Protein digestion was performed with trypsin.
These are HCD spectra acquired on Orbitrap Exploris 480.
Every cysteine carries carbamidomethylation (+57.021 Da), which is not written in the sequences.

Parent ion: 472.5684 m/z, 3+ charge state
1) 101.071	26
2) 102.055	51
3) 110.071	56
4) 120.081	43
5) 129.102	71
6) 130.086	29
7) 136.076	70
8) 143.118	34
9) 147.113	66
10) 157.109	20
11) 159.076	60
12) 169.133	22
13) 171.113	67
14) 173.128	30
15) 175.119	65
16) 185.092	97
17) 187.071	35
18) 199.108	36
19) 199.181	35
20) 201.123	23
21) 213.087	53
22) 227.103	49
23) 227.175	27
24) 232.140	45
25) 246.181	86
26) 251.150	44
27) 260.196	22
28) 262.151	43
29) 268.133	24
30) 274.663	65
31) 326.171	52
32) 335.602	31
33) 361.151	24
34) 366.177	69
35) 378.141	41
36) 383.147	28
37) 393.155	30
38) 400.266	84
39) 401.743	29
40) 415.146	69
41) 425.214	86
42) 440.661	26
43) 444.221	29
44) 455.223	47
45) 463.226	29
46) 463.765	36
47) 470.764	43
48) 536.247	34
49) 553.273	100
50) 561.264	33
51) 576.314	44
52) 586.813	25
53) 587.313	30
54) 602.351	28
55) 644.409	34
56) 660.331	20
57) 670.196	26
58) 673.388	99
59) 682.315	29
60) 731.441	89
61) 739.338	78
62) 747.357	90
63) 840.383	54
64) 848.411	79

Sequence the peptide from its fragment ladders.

Neutral precursor mass: 1414.683 Da, from m/z 472.5684 at charge 3+.

Here is the y series, read from the C-terminus and starting from water plus a proton (19.018):
y1 175.119: +156.101 = R
y2 262.151: +87.032 = S
y3 425.214: +163.063 = Y
y4 553.273: +128.059 = Q
y5 682.315: +129.042 = E
y6 739.338: +57.023 = G
y7 840.383: +101.045 = T
Going from the last y ion to the whole peptide (MH+): 575.31 = a gap, not read here

b ions: N-terminus first, starting mass one proton (1.007):
b2 251.150: +250.143 = a gap that could be H + L/I
b3 366.177: +115.027 = D
b4 463.226: +97.049 = P
b5 576.314: +113.088 = L/I

So far the sequence reads [250.143]DPLTGEQYSR, with masses in place of the unread parts. Read L as L or I.

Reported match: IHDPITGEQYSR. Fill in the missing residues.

250.143 Da is IH, whose residues add up to 250.143.
Whole peptide: calculated 1414.684 Da, measured 1414.683.

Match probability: 99%
Explained peaks:
175.119  y1
262.151  y2
425.214  y3
553.273  y4
682.315  y5
739.338  y6
840.383  y7
251.150  b2
366.177  b3
463.226  b4
576.314  b5
157.109  y1-H2O
536.247  y4-NH3
268.133  y4-H2O 2+
326.171  internal DPI
101.071  immonium Q
102.055  immonium E
110.071  immonium H
136.076  immonium Y